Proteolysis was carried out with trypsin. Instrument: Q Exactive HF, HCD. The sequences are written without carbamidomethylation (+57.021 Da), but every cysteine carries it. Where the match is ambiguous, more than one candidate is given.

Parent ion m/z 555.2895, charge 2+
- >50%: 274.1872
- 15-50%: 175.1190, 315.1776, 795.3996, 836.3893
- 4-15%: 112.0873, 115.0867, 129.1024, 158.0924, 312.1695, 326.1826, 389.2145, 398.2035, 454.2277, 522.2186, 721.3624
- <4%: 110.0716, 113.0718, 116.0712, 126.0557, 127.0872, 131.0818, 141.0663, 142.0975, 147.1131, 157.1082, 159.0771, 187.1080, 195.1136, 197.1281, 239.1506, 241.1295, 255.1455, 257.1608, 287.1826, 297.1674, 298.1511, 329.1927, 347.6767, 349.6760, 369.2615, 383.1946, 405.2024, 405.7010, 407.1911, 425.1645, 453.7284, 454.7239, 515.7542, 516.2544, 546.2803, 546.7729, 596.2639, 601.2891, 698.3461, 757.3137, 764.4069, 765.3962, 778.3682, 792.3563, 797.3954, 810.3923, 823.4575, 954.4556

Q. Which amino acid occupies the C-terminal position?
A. Arginine, i.e. R.

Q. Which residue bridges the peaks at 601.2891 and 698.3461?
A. The separation is 97.0570, consistent with proline (P) at residue mass 97.0528.

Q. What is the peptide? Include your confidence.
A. GTRPPPDDVR - very high, 99%

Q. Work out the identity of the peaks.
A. 175.1190 is y1+, 274.1872 is y2+, 389.2145 is y3+, 601.2891 is y5+, 698.3461 is y6+, 349.6760 is y6++, 795.3996 is y7+, 398.2035 is y7++, 159.0771 is b2+, 315.1776 is b3+, 255.1455 is b5++, 721.3624 is b7+, 836.3893 is b8+, 157.1082 is y1-H2O+, 158.0924 is y1-NH3+, 257.1608 is y2-NH3+, 778.3682 is y7-NH3+, 141.0663 is b2-H2O+, 297.1674 is b3-H2O+, 298.1511 is b3-NH3+, 131.0818 is a2+, 287.1826 is a3+, 546.2803 is p-H2O++, 546.7729 is p-NH3++, 195.1136 is PP internal, 407.1911 is PPPD internal, 425.1645 is PPDD internal, 522.2186 is PPPDD internal, 112.0873 is Imm-R-NH3

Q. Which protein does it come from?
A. Uncharacterized protein (CHLRE_12g511750v5, A8IKV8), residues 144 to 153.